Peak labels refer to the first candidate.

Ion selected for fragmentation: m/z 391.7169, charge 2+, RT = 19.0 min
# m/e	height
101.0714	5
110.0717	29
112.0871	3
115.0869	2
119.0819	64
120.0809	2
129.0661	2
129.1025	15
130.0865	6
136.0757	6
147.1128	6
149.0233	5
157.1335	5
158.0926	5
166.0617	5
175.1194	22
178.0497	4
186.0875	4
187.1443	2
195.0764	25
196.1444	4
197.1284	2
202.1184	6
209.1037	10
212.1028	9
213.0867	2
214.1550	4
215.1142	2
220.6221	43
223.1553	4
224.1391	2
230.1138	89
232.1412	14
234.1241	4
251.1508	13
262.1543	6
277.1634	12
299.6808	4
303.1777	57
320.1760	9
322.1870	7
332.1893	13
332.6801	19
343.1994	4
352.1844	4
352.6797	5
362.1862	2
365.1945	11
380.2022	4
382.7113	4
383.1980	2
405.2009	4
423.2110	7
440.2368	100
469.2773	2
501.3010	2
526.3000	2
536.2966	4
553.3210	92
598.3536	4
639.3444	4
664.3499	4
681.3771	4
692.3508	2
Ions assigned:
  101.0714 a2
  110.0717 H immonium
  112.0871 R-NH3 immonium
  129.0661 b2
  158.0926 y1-NH3
  175.1194 y1
  202.1184 a3
  212.1028 b3-H2O
  230.1138 b3
  277.1634 y4 2+
  343.1994 b4
  382.7113 parent-H2O 2+
  423.2110 y3-NH3
  440.2368 y3
  536.2966 y4-NH3
  553.3210 y4
Proposed peptide: GATLQHR - 65%; or other - 35%

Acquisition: Species: Homo sapiens. Biopsies homogenised in RIPA with inhibitors; pools of five per outcome separated by SDS-PAGE, lanes cut into horizontal slices, in-gel reduction, alkylation and trypsin digestion; nano-UHPLC-MS/MS on Q Exactive HF, label-free. Sample conditions: run type: fraction series; material: kidney cortex biopsy, pooled; fraction: gel slice 01. For digestion, trypsin was used. Run on Q Exactive HF.